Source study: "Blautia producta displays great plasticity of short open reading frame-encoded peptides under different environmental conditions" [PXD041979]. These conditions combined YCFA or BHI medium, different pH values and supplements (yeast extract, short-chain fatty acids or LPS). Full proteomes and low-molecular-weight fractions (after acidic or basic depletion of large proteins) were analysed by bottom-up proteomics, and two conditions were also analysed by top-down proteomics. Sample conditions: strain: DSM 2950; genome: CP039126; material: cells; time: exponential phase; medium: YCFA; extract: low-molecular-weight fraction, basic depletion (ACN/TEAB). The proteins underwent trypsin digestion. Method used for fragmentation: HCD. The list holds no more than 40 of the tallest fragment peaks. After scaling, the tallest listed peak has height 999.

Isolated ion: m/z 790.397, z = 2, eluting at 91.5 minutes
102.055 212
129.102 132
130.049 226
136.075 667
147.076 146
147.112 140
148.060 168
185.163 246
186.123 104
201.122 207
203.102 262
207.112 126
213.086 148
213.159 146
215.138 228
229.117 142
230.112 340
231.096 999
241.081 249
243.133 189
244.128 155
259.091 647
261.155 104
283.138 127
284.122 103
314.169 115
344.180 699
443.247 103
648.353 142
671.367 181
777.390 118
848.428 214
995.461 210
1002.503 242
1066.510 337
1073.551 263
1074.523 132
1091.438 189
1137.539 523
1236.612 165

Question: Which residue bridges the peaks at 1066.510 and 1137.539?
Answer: Delta = 71.029; match: alanine (A) (residue mass 71.037).

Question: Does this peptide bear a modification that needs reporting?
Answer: Yes, list oxidation on M7.

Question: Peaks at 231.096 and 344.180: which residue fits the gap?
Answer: For a gap of 113.084, the match is leucine or isoleucine (L/I), with residue mass 113.084.

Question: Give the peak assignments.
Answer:
  147.112 y(1)
  648.353 y(6)
  777.390 y(7)
  848.428 y(8)
  995.461 y(9)
  1066.510 y(10)
  1137.539 y(11)
  1236.612 y(12)
  231.096 b(2)
  344.180 b(3)
  443.247 b(4)
  129.102 y(1)-18
  1002.503 y(10)-64
  213.086 b(2)-18
  203.102 a(2)
  185.163 LV-28 internal
  201.122 LS internal
  213.159 LV internal
  215.138 EL-28 internal
  243.133 EL internal
  102.055 E immonium

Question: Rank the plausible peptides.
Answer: TELVAAM(+15.99)AEATELSK - very strong, 99%